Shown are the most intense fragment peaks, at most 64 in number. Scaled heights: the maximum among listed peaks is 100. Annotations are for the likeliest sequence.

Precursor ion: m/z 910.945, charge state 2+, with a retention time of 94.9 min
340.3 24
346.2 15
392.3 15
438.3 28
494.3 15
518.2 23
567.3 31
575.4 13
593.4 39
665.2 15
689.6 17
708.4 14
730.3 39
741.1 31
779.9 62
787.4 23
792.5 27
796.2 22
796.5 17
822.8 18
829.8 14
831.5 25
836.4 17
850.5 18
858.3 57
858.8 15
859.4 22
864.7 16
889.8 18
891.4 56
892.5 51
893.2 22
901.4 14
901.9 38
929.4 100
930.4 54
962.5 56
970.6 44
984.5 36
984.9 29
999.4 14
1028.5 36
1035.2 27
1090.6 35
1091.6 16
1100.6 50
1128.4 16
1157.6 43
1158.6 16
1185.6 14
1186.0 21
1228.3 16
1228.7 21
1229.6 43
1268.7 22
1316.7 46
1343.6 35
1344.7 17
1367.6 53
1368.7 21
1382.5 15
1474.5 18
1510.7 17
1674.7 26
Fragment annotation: [(494.3, "y4"), (593.4, "y5 +V"), (708.4, "y6 +D"), (836.4, "y7 +K"), (1100.6, "y9 +TY"), (1229.6, "y10 +E"), (1316.7, "y11 +S"), (779.9, "y13(2+) +EL"), (1674.7, "b14"), (575.4, "y5-H2O"), (901.9, "precursor-H2O(2+)")]
Interpretation: FDELSETYKDVSFLK (confidence 99%)
Elemental formula: C84H125N17O28
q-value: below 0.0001
Protein match: Thioredoxin domain-containing protein (AB1Y20_008236, A0AB34IWA8)
Residues: 92-106
Protein's organism: Prymnesium parvum

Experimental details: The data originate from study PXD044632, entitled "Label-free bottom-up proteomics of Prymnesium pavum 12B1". Taxon: Prymnesium parvum. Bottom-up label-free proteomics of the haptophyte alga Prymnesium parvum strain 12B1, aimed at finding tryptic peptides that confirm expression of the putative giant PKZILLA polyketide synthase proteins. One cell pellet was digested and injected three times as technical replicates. Experimental condition: strain: 12B1; material: lyophilized cell pellet; extract: tryptic peptides (urea/SDS lysate). Digestion of the proteins employed trypsin. Data were collected with CID fragmentation on Orbitrap Fusion. Fragments were measured at unit resolution, so match them within 0.5 m/z.